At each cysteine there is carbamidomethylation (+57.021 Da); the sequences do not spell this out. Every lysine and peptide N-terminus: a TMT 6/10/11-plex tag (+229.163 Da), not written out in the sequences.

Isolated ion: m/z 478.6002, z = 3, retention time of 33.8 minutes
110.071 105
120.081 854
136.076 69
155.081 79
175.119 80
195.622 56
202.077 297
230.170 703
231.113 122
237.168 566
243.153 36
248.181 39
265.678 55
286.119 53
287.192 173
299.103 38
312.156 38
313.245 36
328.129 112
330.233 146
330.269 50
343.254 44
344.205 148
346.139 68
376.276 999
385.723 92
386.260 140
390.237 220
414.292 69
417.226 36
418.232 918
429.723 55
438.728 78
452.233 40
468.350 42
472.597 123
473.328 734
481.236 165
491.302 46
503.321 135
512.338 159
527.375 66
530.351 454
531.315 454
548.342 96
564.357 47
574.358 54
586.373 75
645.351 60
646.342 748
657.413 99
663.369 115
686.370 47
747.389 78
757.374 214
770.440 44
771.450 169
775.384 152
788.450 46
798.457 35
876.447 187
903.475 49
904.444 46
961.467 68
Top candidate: GMLDE[-18.0106]FGPK
Reliability: fairly confident
Modifications: dehydration on E5
Chemical formula: C60[13C]8H106N12[15N]2O17S
Error: -0.2 ppm
Bond coverage: 8 of 8
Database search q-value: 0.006
Neutral mass: 1432.779 Da
Peak labels:
y1	376.276
y2	473.328
y2(2+)	237.168
y3	530.351
y3(2+)	265.678
y5	788.450
y6	903.475
b1	287.192
b2	418.232
b3	531.315
b4	646.342
b5	757.374
b6	904.444
b7	961.467
y3-H2O	512.338
y5-H2O	770.440
y5-H2O(2+)	385.723
a2	390.237
a3	503.321
a6	876.447
precursor-H2O(3+)	472.597
int GP	155.081
F immonium	120.081
intact tag	230.170

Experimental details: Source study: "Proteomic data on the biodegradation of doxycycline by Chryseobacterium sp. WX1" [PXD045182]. Sample from Chryseobacterium sp. P567. Conditions of this sample: strain: WX1; material: cells; time: 24 h; medium: doxycycline degradation medium. Proteins were digested with trypsin. The fragmentation method was HCD, and the measurements were made on Orbitrap Exploris 480.